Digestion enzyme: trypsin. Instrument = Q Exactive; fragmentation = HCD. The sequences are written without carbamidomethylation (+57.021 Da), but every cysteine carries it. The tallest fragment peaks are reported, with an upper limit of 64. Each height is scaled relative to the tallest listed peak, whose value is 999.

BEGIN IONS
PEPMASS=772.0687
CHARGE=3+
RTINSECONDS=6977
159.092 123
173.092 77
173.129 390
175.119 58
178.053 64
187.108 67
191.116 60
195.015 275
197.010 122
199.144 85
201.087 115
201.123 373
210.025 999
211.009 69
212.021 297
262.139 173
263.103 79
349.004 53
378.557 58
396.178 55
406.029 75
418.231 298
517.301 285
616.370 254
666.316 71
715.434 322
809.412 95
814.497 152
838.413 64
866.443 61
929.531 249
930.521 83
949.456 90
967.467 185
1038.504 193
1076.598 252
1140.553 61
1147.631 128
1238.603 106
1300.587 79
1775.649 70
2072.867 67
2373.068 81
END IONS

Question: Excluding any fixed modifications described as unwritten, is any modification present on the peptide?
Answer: No modifications to list.

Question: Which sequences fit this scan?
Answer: VTPREPEGTAEAFDVVVVGVDK - firm, 99%

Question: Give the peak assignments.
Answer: {"173.09": "TA internal", "173.13": "a2", "199.14": "VV internal", "201.09": "AE internal", "201.12": "b2", "262.14": "y2", "263.10": "FD internal", "418.23": "y4", "517.30": "y5", "616.37": "y6", "666.32": "PREPEG internal", "715.43": "y7", "809.41": "b7", "814.50": "y8", "866.44": "b8", "929.53": "y9", "949.46": "b9-H2O", "967.47": "b9", "1038.50": "b10", "1076.60": "y10", "1147.63": "y11", "1238.60": "b12"}

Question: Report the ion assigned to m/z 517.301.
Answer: m/z 517.301, ion y5, the last 5 residues (VGVDK), charge 1+.